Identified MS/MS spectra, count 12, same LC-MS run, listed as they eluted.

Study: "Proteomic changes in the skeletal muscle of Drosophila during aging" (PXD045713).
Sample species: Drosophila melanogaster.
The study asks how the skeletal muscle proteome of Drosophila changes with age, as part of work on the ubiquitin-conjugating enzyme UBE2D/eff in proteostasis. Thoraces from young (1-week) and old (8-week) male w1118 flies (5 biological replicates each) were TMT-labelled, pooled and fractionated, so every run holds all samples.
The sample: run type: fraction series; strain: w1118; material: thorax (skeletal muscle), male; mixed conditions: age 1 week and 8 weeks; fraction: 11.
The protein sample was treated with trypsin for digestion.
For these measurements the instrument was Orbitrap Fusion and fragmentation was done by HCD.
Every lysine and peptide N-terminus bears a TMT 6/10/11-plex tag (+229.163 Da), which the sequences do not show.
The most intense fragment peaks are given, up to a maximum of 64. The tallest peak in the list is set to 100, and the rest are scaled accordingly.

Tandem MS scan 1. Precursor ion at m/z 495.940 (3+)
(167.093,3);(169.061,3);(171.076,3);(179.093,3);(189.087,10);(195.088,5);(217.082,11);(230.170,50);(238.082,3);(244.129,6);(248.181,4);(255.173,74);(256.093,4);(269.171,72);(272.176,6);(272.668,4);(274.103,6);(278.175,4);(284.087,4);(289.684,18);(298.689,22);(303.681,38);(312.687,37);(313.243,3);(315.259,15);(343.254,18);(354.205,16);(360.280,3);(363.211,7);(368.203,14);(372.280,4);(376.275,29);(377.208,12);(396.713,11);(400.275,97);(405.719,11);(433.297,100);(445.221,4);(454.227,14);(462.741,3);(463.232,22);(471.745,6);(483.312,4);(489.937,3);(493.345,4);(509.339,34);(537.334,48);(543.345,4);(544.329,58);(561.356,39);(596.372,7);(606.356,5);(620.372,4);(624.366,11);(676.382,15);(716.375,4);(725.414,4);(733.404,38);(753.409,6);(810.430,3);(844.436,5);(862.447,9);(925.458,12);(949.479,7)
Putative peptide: IGHSEGDQGK (99%)
Formula: C57[13C]8H106N16[15N]2O21
Calculated monoisotopic mass: 1484.7989 Da
Explained intensity: 81%
Cleavages seen: 9 of 9
Order not shown by the fragments: none
Annotated peaks:
* 167.093 = int(GH-CO)
* 189.087 = int(SE-CO)
* 195.088 = int(GH)
* 217.082 = int(SE)
* 230.170 = tag ion
* 256.093 = int(SEG-H2O)
* 269.171 = b3 2+
* 272.668 = y3-NH3 2+
* 274.103 = int(SEG)
* 303.681 = b4-H2O 2+
* 312.687 = b4 2+
* 315.259 = a1
* 343.254 = b1
* 368.203 = b5-H2O 2+
* 372.280 = a2
* 376.275 = y1
* 377.208 = b5 2+
* 396.713 = b6-H2O 2+
* 400.275 = b2
* 405.719 = b6 2+
* 433.297 = y2
* 454.227 = b7-H2O 2+
* 463.232 = b7 2+
* 489.937 = precursor-H2O 3+
* 509.339 = a3
* 537.334 = b3
* 543.345 = y3-H2O
* 544.329 = y3-NH3
* 561.356 = y3
* 596.372 = a4
* 606.356 = b4-H2O
* 624.366 = b4
* 676.382 = y4
* 716.375 = y5-NH3
* 725.414 = a5
* 733.404 = y5
* 753.409 = b5
* 810.430 = b6
* 844.436 = y6-H2O
* 862.447 = y6
* 925.458 = b7
* 949.479 = y7

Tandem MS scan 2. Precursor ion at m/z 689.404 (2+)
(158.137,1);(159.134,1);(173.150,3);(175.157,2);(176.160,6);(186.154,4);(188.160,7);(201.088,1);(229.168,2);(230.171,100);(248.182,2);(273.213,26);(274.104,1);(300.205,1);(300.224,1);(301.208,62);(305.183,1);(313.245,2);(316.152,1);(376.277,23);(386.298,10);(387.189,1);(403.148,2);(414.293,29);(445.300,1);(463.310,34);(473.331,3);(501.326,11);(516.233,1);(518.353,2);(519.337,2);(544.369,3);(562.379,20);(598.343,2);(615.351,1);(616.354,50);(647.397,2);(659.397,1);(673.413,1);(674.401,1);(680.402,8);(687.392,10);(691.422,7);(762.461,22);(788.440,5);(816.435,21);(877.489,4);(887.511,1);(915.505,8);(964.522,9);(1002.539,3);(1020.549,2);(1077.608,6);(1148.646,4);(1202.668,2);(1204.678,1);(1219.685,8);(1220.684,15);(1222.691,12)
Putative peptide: ALSDAEVSK (99%)
Formula: C54[13C]8H106N12[15N]2O20
Calculated monoisotopic mass: 1376.7917 Da
Explained intensity: 85%
Cleavages seen: 8 of 8
Protein match: Heat shock 70 kDa protein cognate 5 (Hsc70-5, P29845)
Organism: Drosophila melanogaster
Order not shown by the fragments: none
Annotated peaks:
* 201.088 = int(AE)
* 230.171 = tag ion
* 273.213 = a1
* 274.104 = int(SDA)
* 301.208 = b1
* 316.152 = int(LSD)
* 376.277 = y1
* 386.298 = a2
* 387.189 = int(LSDA)
* 403.148 = int(SDAE)
* 414.293 = b2
* 445.300 = y2-H2O
* 463.310 = y2
* 473.331 = a3
* 501.326 = b3
* 544.369 = y3-H2O
* 562.379 = y3
* 598.343 = b4-H2O
* 616.354 = b4
* 659.397 = a5
* 673.413 = y4-H2O
* 674.401 = y4-NH3
* 680.402 = precursor-H2O 2+
* 687.392 = b5
* 691.422 = y4
* 762.461 = y5
* 788.440 = a6
* 816.435 = b6
* 877.489 = y6
* 887.511 = a7
* 915.505 = b7
* 964.522 = y7
* 1002.539 = b8
* 1077.608 = y8

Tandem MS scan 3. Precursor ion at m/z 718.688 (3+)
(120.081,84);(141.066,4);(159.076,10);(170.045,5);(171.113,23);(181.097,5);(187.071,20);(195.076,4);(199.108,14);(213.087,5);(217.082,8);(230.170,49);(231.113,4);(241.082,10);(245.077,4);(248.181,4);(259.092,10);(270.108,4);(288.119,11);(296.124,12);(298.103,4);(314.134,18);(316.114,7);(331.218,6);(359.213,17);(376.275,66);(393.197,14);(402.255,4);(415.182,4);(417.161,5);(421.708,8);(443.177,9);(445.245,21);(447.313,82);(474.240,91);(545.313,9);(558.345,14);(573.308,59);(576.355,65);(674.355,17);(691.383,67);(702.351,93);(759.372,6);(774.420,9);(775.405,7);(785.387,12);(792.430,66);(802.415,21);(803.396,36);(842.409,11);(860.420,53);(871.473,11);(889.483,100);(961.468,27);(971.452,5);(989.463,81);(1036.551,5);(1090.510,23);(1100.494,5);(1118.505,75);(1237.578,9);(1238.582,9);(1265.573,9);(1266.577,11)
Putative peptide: EDVETGEEFPTDEAK (99%)
Formula: C87[13C]8H146N18[15N]2O36
Calculated monoisotopic mass: 2153.0418 Da
Explained intensity: 95%
Cleavages seen: 14 of 14
Order not shown by the fragments: none
Annotated peaks:
* 120.081 = imm F
* 141.066 = int(TG-H2O)
* 159.076 = int(TG)
* 171.113 = int(PT-CO)
* 181.097 = int(PT-H2O)
* 187.071 = int(GE)
* 199.108 = int(PT)
* 217.082 = int(TD)
* 230.170 = tag ion
* 241.082 = int(EE-H2O)
* 245.077 = int(DE)
* 259.092 = int(EE)
* 270.108 = int(ETG-H2O)
* 288.119 = int(ETG)
* 296.124 = int(PTD-H2O)
* 298.103 = int(GEE-H2O)
* 314.134 = int(PTD)
* 316.114 = int(GEE)
* 331.218 = a1
* 359.213 = b1
* 376.275 = y1
* 417.161 = int(ETGE)
* 443.177 = int(PTDE)
* 445.245 = y6 2+
* 447.313 = y2
* 474.240 = b2
* 545.313 = a3
* 558.345 = y3-H2O
* 573.308 = b3
* 576.355 = y3
* 674.355 = y4-NH3
* 691.383 = y4
* 702.351 = b4
* 774.420 = y5-H2O
* 775.405 = y5-NH3
* 785.387 = b5-H2O
* 792.430 = y5
* 803.396 = b5
* 842.409 = b6-H2O
* 860.420 = b6
* 871.473 = y6-H2O
* 889.483 = y6
* 961.468 = a7
* 971.452 = b7-H2O
* 989.463 = b7
* 1036.551 = y7
* 1090.510 = a8
* 1100.494 = b8-H2O
* 1118.505 = b8
* 1237.578 = a9
* 1238.582 = a9 13C
* 1265.573 = b9
* 1266.577 = b9 13C

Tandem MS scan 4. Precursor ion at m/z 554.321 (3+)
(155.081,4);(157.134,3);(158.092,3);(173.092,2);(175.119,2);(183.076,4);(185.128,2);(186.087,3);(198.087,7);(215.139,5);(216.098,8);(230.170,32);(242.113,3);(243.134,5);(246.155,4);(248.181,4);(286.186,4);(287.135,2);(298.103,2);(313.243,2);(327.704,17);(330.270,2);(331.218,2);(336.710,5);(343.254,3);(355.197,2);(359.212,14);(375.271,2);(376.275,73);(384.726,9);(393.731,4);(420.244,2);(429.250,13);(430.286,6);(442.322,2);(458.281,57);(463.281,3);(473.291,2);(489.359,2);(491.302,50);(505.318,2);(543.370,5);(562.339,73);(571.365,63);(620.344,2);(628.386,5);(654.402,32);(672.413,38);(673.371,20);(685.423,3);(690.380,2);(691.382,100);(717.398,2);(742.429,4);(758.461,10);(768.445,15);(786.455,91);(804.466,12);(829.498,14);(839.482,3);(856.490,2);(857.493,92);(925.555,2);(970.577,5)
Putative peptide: EVITNAIEADK (99%)
Formula: C67[13C]8H127N15[15N]2O24
Calculated monoisotopic mass: 1659.9449 Da
Explained intensity: 90%
Cleavages seen: 10 of 10
Protein match: ALG-2 interacting protein X (ALiX, Q9VB05)
Organism: Drosophila melanogaster
Order not shown by the fragments: none
Annotated peaks:
* 157.134 = int(AI-CO)
* 158.092 = int(NA-CO)
* 185.128 = int(AI)
* 186.087 = int(NA)
* 198.087 = int(TN-H2O)
* 215.139 = int(IT)
* 216.098 = int(TN)
* 230.170 = tag ion
* 243.134 = int(IE)
* 246.155 = y2 2+
* 287.135 = int(TNA)
* 331.218 = a1
* 359.212 = b1
* 376.275 = y1
* 393.731 = y5-H2O 2+
* 429.250 = y6-H2O 2+
* 430.286 = a2
* 458.281 = b2
* 473.291 = y2-H2O
* 491.302 = y2
* 543.370 = a3
* 562.339 = y3
* 571.365 = b3
* 654.402 = b4-H2O
* 672.413 = b4
* 673.371 = y4-H2O
* 691.382 = y4
* 758.461 = a5
* 768.445 = b5-H2O
* 786.455 = b5
* 804.466 = y5
* 829.498 = a6
* 839.482 = b6-H2O
* 857.493 = b6
* 970.577 = b7

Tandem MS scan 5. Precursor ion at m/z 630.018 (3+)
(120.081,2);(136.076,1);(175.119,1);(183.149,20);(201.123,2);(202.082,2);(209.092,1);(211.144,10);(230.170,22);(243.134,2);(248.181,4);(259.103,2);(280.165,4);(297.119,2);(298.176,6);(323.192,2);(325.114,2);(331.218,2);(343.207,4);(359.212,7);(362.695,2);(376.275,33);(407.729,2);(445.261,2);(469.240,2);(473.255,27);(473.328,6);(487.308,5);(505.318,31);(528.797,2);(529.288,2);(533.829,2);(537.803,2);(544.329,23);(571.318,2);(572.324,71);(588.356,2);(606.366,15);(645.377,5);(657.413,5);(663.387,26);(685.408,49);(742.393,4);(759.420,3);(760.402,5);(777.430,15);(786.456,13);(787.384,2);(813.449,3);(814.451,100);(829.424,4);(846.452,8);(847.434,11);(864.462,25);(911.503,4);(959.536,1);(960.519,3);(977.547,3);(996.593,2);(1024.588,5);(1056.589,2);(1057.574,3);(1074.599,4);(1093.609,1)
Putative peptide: ENVLEPLSNGTEK (99%)
Formula: C76[13C]8H140N18[15N]2O28
Calculated monoisotopic mass: 1887.0355 Da
Explained intensity: 93%
Cleavages seen: 12 of 12
Protein match: DNA topoisomerase 2 (Top2, P15348)
Organism: Drosophila melanogaster
Order not shown by the fragments: none
Annotated peaks:
* 183.149 = int(PL-CO)
* 201.123 = int(LS)
* 202.082 = int(SN)
* 211.144 = int(PL)
* 230.170 = tag ion
* 243.134 = int(LE)
* 259.103 = int(SNG)
* 280.165 = int(PLS-H2O)
* 298.176 = int(PLS)
* 323.192 = y4-H2O 2+
* 331.218 = a1
* 359.212 = b1
* 376.275 = y1
* 445.261 = a2
* 469.240 = int(PLSNG)
* 473.255 = b2
* 487.308 = y2-H2O
* 505.318 = y2
* 528.797 = y8-H2O 2+
* 529.288 = y8-NH3 2+
* 537.803 = y8 2+
* 544.329 = a3
* 572.324 = b3
* 588.356 = y3-H2O
* 606.366 = y3
* 645.377 = y4-H2O
* 657.413 = a4
* 663.387 = y4
* 685.408 = b4
* 759.420 = y5-H2O
* 760.402 = y5-NH3
* 777.430 = y5
* 786.456 = a5
* 814.451 = b5
* 846.452 = y6-H2O
* 847.434 = y6-NH3
* 864.462 = y6
* 911.503 = b6
* 959.536 = y7-H2O
* 960.519 = y7-NH3
* 977.547 = y7
* 996.593 = a7
* 1024.588 = b7
* 1056.589 = y8-H2O
* 1057.574 = y8-NH3
* 1074.599 = y8
* 1093.609 = b8-H2O

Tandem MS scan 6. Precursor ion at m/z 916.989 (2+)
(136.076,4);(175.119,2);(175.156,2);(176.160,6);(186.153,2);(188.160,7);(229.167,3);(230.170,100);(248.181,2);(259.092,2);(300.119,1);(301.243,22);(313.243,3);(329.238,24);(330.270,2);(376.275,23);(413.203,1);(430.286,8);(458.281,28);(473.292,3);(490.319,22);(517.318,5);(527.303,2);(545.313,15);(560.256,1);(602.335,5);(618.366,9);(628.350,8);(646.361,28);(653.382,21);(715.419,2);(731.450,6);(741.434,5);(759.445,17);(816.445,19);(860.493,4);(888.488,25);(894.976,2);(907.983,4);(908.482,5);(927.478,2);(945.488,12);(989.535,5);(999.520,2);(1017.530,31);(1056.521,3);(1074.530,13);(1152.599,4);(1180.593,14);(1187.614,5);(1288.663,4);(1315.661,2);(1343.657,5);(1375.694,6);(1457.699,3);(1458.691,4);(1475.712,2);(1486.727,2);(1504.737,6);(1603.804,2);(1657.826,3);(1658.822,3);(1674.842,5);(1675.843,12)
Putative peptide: VESTIEEYYNK (99%)
Formula: C77[13C]8H131N15[15N]2O27
Calculated monoisotopic mass: 1831.9609 Da
Explained intensity: 88%
Cleavages seen: 10 of 10
Protein match: Gag protein (gag, Q9NHF8)
Organism: Drosophila melanogaster
Order not shown by the fragments: none
Annotated peaks:
* 136.076 = imm Y
* 230.170 = tag ion
* 259.092 = int(EE)
* 301.243 = a1
* 329.238 = b1
* 376.275 = y1
* 430.286 = a2
* 458.281 = b2
* 473.292 = y2-NH3
* 490.319 = y2
* 517.318 = a3
* 527.303 = b3-H2O
* 545.313 = b3
* 618.366 = a4
* 628.350 = b4-H2O
* 646.361 = b4
* 653.382 = y3
* 731.450 = a5
* 741.434 = b5-H2O
* 759.445 = b5
* 816.445 = y4
* 860.493 = a6
* 888.488 = b6
* 907.983 = precursor-H2O 2+
* 908.482 = precursor-NH3 2+
* 927.478 = y5-H2O
* 945.488 = y5
* 989.535 = a7
* 999.520 = b7-H2O
* 1017.530 = b7
* 1056.521 = y6-H2O
* 1074.530 = y6
* 1152.599 = a8
* 1180.593 = b8
* 1187.614 = y7
* 1288.663 = y8
* 1315.661 = a9
* 1343.657 = b9
* 1375.694 = y9
* 1457.699 = b10
* 1458.691 = b10 13C
* 1486.727 = y10-H2O
* 1504.737 = y10

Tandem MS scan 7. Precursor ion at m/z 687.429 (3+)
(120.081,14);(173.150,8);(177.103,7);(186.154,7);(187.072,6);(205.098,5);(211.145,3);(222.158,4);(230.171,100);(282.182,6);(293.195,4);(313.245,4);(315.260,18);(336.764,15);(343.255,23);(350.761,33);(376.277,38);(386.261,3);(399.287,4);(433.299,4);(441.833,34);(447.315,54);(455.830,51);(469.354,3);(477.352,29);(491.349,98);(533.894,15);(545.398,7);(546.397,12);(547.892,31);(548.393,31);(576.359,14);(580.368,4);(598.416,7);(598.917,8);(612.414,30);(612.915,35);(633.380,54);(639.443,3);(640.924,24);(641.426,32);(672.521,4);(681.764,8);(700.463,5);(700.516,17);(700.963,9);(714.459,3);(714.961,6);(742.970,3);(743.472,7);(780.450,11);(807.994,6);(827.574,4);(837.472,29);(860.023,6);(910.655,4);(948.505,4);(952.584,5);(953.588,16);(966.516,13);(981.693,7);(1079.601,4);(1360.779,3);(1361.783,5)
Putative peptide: IKPLAIEGFGEAK (99%)
Formula: C88[13C]12H165N18[15N]3O24
Calculated monoisotopic mass: 2059.2650 Da
Explained intensity: 79%
Cleavages seen: 12 of 12
Order not shown by the fragments: none
Annotated peaks:
* 120.081 = imm F
* 177.103 = int(GF-CO)
* 187.072 = int(EG)
* 205.098 = int(GF)
* 211.145 = int(PL)
* 230.171 = tag ion
* 282.182 = int(PLA)
* 315.260 = a1
* 343.255 = b1
* 350.761 = b2 2+
* 376.277 = y1
* 399.287 = b3 2+
* 447.315 = y2
* 455.830 = b4 2+
* 491.349 = b5 2+
* 547.892 = b6 2+
* 548.393 = b6 2+ 13C
* 576.359 = y3
* 612.414 = b7 2+
* 612.915 = b7 2+ 13C
* 633.380 = y4
* 639.443 = int(KPLA)
* 640.924 = b8 2+
* 641.426 = b8 2+ 13C
* 672.521 = a2
* 681.764 = precursor-NH3 3+
* 700.516 = b2
* 714.459 = b9 2+
* 714.961 = b9 2+ 13C
* 742.970 = b10 2+
* 780.450 = y5
* 837.472 = y6
* 910.655 = b4
* 948.505 = y7-H2O
* 966.516 = y7
* 981.693 = b5
* 1079.601 = y8
* 1360.779 = y11
* 1361.783 = y11 13C

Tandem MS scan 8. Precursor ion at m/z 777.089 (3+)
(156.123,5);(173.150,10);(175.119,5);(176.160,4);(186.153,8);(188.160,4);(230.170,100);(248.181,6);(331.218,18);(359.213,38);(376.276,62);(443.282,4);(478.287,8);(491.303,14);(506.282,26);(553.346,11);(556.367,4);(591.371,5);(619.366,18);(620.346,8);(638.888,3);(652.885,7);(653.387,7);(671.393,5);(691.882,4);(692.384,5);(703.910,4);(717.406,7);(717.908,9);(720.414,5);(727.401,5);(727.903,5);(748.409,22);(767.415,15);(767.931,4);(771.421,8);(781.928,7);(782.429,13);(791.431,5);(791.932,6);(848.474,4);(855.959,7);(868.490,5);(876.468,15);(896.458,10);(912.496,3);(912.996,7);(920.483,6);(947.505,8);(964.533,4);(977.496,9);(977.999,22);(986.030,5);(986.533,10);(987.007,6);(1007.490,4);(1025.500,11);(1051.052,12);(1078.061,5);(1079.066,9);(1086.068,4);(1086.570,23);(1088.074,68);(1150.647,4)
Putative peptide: EFLEQAKEEFEDK (99%)
Formula: C97[13C]12H168N19[15N]3O33
Calculated monoisotopic mass: 2328.2458 Da
Explained intensity: 68%
Cleavages seen: 12 of 12
Protein match: cAMP-dependent protein kinase catalytic subunit 1 (Pka-C1, P12370)
Organism: Drosophila melanogaster
Order not shown by the fragments: none
Annotated peaks:
* 230.170 = tag ion
* 331.218 = a1
* 359.213 = b1
* 376.276 = y1
* 478.287 = a2
* 491.303 = y2
* 506.282 = b2
* 591.371 = a3
* 619.366 = b3
* 620.346 = y3
* 652.885 = b7 2+
* 653.387 = b7 2+ 13C
* 691.882 = y7 2+
* 692.384 = y7 2+ 13C
* 717.406 = b8 2+
* 717.908 = b8 2+ 13C
* 720.414 = a4
* 727.401 = y8 2+
* 727.903 = y8 2+ 13C
* 748.409 = b4
* 767.415 = y4
* 771.421 = precursor-NH3 3+
* 781.928 = b9 2+
* 782.429 = y9-H2O 2+
* 791.431 = y9 2+
* 791.932 = y9 2+ 13C
* 848.474 = a5
* 855.959 = y10 2+
* 876.468 = b5
* 896.458 = y5
* 912.496 = y11 2+
* 912.996 = y11 2+ 13C
* 947.505 = b6
* 977.496 = b12 2+
* 986.030 = y12 2+
* 986.533 = y12 2+ 13C
* 1007.490 = y6-H2O
* 1025.500 = y6

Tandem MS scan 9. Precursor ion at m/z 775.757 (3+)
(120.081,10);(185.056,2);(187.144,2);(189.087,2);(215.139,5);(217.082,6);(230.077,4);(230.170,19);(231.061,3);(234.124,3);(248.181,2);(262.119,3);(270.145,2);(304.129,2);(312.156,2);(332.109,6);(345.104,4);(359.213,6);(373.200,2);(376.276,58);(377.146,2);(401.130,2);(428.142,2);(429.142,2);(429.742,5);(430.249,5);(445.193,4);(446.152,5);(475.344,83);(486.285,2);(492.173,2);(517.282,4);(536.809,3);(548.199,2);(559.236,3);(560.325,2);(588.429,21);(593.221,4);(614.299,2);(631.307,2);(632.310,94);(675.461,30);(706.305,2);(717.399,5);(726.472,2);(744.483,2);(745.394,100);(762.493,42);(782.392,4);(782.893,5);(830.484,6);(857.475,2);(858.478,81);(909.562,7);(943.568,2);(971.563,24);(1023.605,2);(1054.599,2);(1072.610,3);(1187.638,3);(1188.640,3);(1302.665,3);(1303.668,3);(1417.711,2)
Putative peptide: EASDIILTDDNFSSIVK (99%)
Formula: C97[13C]8H171N21[15N]2O35
Calculated monoisotopic mass: 2324.2517 Da
Explained intensity: 92%
Cleavages seen: 16 of 16
Protein match: Calcium-transporting ATPase (PMCA, Q59DP9)
Organism: Drosophila melanogaster
Order not shown by the fragments: none
Annotated peaks:
* 120.081 = imm F
* 187.144 = int(LT-CO)
* 189.087 = int(TD-CO)
* 215.139 = int(LT)
* 217.082 = int(TD)
* 230.077 = int(DN)
* 230.170 = tag ion
* 231.061 = int(DD)
* 234.124 = int(NF-CO)
* 262.119 = int(NF)
* 332.109 = int(TDD)
* 345.104 = int(DDN)
* 359.213 = b1
* 376.276 = y1
* 377.146 = int(DNF)
* 430.249 = b2
* 445.193 = int(LTDD)
* 446.152 = int(TDDN)
* 475.344 = y2
* 492.173 = int(DDNF)
* 517.282 = b3
* 588.429 = y3
* 614.299 = b4-H2O
* 632.310 = b4
* 675.461 = y4
* 717.399 = a5
* 744.483 = y5-H2O
* 745.394 = b5
* 762.493 = y5
* 830.484 = a6
* 858.478 = b6
* 909.562 = y6
* 943.568 = a7
* 971.563 = b7
* 1023.605 = y7
* 1054.599 = b8-H2O
* 1072.610 = b8
* 1187.638 = b9
* 1188.640 = b9 13C
* 1302.665 = b10
* 1303.668 = b10 13C

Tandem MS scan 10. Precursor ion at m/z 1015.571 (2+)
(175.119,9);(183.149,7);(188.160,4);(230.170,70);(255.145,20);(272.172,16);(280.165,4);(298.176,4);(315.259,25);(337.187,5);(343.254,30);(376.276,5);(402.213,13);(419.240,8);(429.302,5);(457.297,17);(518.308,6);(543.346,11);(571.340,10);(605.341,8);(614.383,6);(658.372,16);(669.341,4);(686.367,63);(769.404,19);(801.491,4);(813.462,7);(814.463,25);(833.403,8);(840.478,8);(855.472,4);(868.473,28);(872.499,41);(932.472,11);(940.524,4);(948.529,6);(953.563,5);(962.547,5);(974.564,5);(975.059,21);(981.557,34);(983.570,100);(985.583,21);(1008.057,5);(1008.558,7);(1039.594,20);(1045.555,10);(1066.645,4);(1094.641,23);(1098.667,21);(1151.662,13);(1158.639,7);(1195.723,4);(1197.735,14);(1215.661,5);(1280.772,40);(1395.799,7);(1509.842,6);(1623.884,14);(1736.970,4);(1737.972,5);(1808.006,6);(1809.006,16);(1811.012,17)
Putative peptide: LNNDM(ox)VLIGPISVFPR (99%)
Formula: C89[13C]4H153N22[15N]O25S
Calculated monoisotopic mass: 2029.1233 Da
Explained intensity: 79%
Cleavages seen: 14 of 15
Protein match: NADH dehydrogenase [ubiquinone] 1 alpha subcomplex assembly factor 3 (NdufAF3, Q9W1H9)
Organism: Drosophila melanogaster
Order not shown by the fragments: P10-I11
Annotated peaks:
* 175.119 = y1
* 230.170 = tag ion
* 255.145 = y2-NH3
* 272.172 = y2
* 280.165 = int(PIS-H2O)
* 298.176 = int(PIS)
* 315.259 = a1
* 343.254 = b1
* 402.213 = y3-NH3
* 419.240 = y3
* 429.302 = a2
* 457.297 = b2
* 518.308 = y4
* 543.346 = a3
* 571.340 = b3
* 605.341 = y5
* 658.372 = a4
* 669.341 = b4-NH3
* 686.367 = b4
* 769.404 = b5-CH4SO
* 833.403 = b5
* 855.472 = y8-NH3
* 868.473 = b6-CH4SO
* 872.499 = y8
* 932.472 = b6
* 981.557 = b7-CH4SO
* 983.570 = precursor-CH4SO 2+
* 985.583 = y9
* 1045.555 = b7
* 1094.641 = b8-CH4SO
* 1098.667 = y10
* 1151.662 = b9-CH4SO
* 1158.639 = b8
* 1197.735 = y11
* 1215.661 = b9
* 1280.772 = y12-CH4SO
* 1395.799 = y13-CH4SO
* 1509.842 = y14-CH4SO
* 1623.884 = y15-CH4SO

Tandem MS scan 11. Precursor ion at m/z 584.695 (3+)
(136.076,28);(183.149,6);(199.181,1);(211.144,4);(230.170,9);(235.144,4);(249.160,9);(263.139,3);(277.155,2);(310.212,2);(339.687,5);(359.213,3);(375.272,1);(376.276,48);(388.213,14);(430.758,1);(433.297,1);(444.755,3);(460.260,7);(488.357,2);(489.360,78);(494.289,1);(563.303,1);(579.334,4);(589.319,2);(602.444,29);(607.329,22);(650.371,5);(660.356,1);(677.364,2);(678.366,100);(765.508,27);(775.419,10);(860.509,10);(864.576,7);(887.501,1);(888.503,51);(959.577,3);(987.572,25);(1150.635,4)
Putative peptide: ETFAPIVYILK (99%)
Formula: C80[13C]8H140N14[15N]2O20
Calculated monoisotopic mass: 1751.0639 Da
Explained intensity: 94%
Cleavages seen: 10 of 10
Protein match: aldehyde dehydrogenase (NAD(+)) (Aldh7A1, Q8SXQ1)
Organism: Drosophila melanogaster
Order not shown by the fragments: none
Annotated peaks:
* 136.076 = imm Y
* 183.149 = int(PI-CO)
* 211.144 = int(PI)
* 230.170 = tag ion
* 235.144 = int(VY-CO)
* 249.160 = int(YI-CO)
* 263.139 = int(VY)
* 277.155 = int(YI)
* 310.212 = int(PIV)
* 359.213 = b1
* 376.276 = y1
* 460.260 = b2
* 489.360 = y2
* 579.334 = a3
* 589.319 = b3-H2O
* 602.444 = y3
* 607.329 = b3
* 650.371 = a4
* 660.356 = b4-H2O
* 678.366 = b4
* 765.508 = y4
* 775.419 = b5
* 860.509 = a6
* 864.576 = y5
* 888.503 = b6
* 959.577 = a7
* 987.572 = b7
* 1150.635 = b8

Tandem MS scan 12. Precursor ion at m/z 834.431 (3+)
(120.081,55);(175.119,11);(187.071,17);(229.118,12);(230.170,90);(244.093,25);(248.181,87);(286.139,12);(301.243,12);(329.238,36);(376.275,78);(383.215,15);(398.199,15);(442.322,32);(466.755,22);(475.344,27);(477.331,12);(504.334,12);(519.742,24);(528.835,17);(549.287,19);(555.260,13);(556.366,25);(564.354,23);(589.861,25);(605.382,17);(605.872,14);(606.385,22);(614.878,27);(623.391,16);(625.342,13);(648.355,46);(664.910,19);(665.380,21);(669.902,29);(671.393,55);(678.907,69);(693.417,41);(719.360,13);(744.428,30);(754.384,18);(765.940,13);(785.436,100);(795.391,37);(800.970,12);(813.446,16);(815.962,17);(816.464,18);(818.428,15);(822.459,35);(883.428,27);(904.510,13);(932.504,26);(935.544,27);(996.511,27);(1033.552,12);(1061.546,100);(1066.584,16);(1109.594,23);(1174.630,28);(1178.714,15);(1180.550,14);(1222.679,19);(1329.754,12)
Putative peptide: DGFVM(ox)GEGAAVLLLEELEHAR (99%)
Formula: C107[13C]4H178N27[15N]O35S
Calculated monoisotopic mass: 2500.2835 Da
Explained intensity: 23%
Cleavages seen: 12 of 20
Order not shown by the fragments: D1-F3, G6-A10, L17-E18, H19-A20
Annotated peaks:
* 120.081 = imm F
* 175.119 = y1
* 230.170 = tag ion
* 383.215 = y3
* 549.287 = b3
* 625.342 = y5
* 648.355 = b4
* 754.384 = y6
* 795.391 = b5
* 883.428 = y7
* 996.511 = y8
* 1109.594 = y9
* 1180.550 = b10
* 1222.679 = y10